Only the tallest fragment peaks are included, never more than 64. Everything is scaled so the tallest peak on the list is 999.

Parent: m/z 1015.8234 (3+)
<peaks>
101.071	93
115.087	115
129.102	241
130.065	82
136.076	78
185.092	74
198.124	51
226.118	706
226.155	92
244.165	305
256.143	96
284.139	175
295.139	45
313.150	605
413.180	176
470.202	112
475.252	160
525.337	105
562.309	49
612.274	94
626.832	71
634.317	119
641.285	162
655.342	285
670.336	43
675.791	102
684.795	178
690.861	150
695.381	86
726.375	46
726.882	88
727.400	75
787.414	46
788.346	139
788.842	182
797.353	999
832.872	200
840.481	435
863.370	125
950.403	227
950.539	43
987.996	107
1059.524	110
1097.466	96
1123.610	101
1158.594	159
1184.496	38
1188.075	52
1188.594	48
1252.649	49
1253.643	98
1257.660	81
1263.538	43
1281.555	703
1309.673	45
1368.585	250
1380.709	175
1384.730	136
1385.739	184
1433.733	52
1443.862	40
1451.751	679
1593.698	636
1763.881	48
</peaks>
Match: KPSLVSDLPWEGAAPQSPSFSGSEDSGSPK as its M+1 isotope - 0.90
Modified residues: none | Elemental formula: C133H202N34O48 | Cleavages seen: 17 of 29 | Species: Homo sapiens | Precursor neutral mass: 3044.448 Da (M+1 peak) | Order not shown by the fragments: K1-P2, S3-V5, S6-D7, P9-W10, P15-Q16, G22-D25, S26-S28, P29-K30
Matched peaks:
| m/z | ion |
|---|---|
| 101.071 | Q immonium |
| 129.102 | y1-H2O+ |
| 185.092 | PS internal |
| 198.124 | PQ-CO internal |
| 226.118 | PQ internal |
| 226.155 | b2+ |
| 244.165 | y2+ |
| 256.143 | PW-CO internal |
| 284.139 | PW internal |
| 295.139 | PQS-H2O internal |
| 313.150 | PQS internal |
| 413.180 | PWE internal |
| 470.202 | PWEG internal |
| 475.252 | y5+ |
| 525.337 | b5+ |
| 562.309 | b10++ |
| 612.274 | PWEGAA internal |
| 626.832 | b11++ |
| 641.285 | y13++ |
| 655.342 | b12++ |
| 675.791 | y14-H2O++ |
| 684.795 | y14++ |
| 690.861 | b13++ |
| 726.375 | b14++ |
| 726.882 | b14++ 13C |
| 727.400 | b7+ |
| 788.346 | y8-H2O+ |
| 788.842 | y16-NH3++ |
| 797.353 | y16++ |
| 832.872 | y17++ |
| 840.481 | b8+ |
| 863.370 | y9+ |
| 950.403 | y10+ |
| 1097.466 | y11+ |
| 1123.610 | b10+ |
| 1184.496 | y12+ |
| 1252.649 | b11+ |
| 1253.643 | b11+ 13C |
| 1263.538 | y13-H2O+ |
| 1281.555 | y13+ |
| 1309.673 | b12+ |
| 1368.585 | y14+ |
| 1380.709 | b13+ |
| 1433.733 | b14-H2O+ |
| 1451.751 | b14+ |
| 1593.698 | y16+ |
| 1763.881 | b17+ |

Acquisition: Organism: Homo sapiens. The sample: method: strong cation exchange fractionation; extract: strong cation exchange peptide fraction; fraction: SCX fraction 5. Cleaved with trypsin. Fragmentation: HCD.